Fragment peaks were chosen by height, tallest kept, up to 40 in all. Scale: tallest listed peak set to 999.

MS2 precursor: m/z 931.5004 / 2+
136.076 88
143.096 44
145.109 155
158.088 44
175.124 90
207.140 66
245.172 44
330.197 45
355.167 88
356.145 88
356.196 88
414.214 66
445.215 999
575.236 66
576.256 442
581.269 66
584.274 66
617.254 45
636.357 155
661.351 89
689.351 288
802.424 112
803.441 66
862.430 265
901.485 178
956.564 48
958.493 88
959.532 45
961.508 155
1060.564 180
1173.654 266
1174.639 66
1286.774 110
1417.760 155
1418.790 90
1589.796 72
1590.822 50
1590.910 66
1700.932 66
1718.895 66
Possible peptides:
  (+144.10)-QGDMLLVVPEGAYAVR - 0.99
Mass error: -1.5 ppm; Explained intensity: 78%; Backbone bonds with an ion: 10 of 15; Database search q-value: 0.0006; From protein: DUF642 domain-containing protein (COLO4_23985, A0A1R3IDP8); Position in protein: 74-89; Organism: Corchorus olitorius; Measured neutral mass: 1860.986 Da
Fragment assignments:
136.076 88 Imm-Y
143.096 44 none
145.109 155 tag ion
158.088 44 y1-NH3
175.124 90 y1
207.140 66 none
245.172 44 a1
330.197 45 b2
355.167 88 none
356.145 88 none
356.196 88 none
414.214 66 none
445.215 999 b3
575.236 66 none
576.256 442 b4
581.269 66 none
584.274 66 none
617.254 45 none
636.357 155 y6
661.351 89 a5
689.351 288 b5
802.424 112 b6
803.441 66 b6 M+1
862.430 265 y8
901.485 178 b7
956.564 48 none
958.493 88 none
959.532 45 none
961.508 155 y9
1060.564 180 y10
1173.654 266 y11
1174.639 66 y11 M+1
1286.774 110 y12
1417.760 155 y13
1418.790 90 none
1589.796 72 y15
1590.822 50 y15 M+1
1590.910 66 none
1700.932 66 none
1718.895 66 none

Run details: The origin of the sample is Corchorus olitorius. Proteolytic enzyme: trypsin. Mass spectrometer: TripleTOF 6600.